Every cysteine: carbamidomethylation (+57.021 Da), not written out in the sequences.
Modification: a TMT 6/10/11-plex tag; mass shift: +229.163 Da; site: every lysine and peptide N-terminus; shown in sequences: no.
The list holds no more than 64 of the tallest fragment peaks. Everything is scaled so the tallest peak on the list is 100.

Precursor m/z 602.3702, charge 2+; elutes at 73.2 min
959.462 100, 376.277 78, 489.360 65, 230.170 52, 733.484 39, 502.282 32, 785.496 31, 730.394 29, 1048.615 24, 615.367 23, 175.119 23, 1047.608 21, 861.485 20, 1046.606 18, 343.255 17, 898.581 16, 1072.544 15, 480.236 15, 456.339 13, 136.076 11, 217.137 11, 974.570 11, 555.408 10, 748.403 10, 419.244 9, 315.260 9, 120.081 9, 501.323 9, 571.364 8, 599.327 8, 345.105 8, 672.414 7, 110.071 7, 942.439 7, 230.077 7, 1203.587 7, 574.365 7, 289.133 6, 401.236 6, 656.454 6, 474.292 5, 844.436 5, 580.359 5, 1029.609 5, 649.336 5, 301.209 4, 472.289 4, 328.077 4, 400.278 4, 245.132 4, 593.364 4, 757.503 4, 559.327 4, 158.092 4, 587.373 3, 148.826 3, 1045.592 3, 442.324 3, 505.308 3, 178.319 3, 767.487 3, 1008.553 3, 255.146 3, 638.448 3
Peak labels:
230.170 → intact tag
785.496 → b5
730.394 → y6-H2O
175.119 → y1
861.485 → y7
343.255 → b1
898.581 → b6
456.339 → b2
555.408 → b3
748.403 → y6
419.244 → y3
315.260 → a1
289.133 → y2-NH3
401.236 → y3-H2O
656.454 → b4
649.336 → y5
593.364 → precursor-H2O++
757.503 → a5
158.092 → y1-NH3
767.487 → b5-H2O
638.448 → b4-H2O
Possible sequences:
1. LLVTELMR | 99%
Modifications: only the fixed ones
Molecular formula: C51[13C]4H99N12[15N]O14S
Calculated mass: 1202.7260 Da
Error: -0.1 ppm
Intensity explained: 31%
Source protein: HAUS augmin-like complex subunit 4 (HAUS4, Q9H6D7)
Precursor neutral mass: 1202.726 Da

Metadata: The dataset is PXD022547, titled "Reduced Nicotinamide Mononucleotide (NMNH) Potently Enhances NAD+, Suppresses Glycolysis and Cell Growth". The biological material was derived from Homo sapiens. Proteins extracted in 8 M urea, reduced, alkylated, trypsin digested 14 h, TMT sixplex labelled, pooled, desalted, HPLC fractionated; nano-LC-MS/MS on Orbitrap Fusion Lumos in data-dependent acquisition. The protein sample was treated with trypsin for digestion. Instrument: Orbitrap Fusion Lumos (fragmentation by HCD).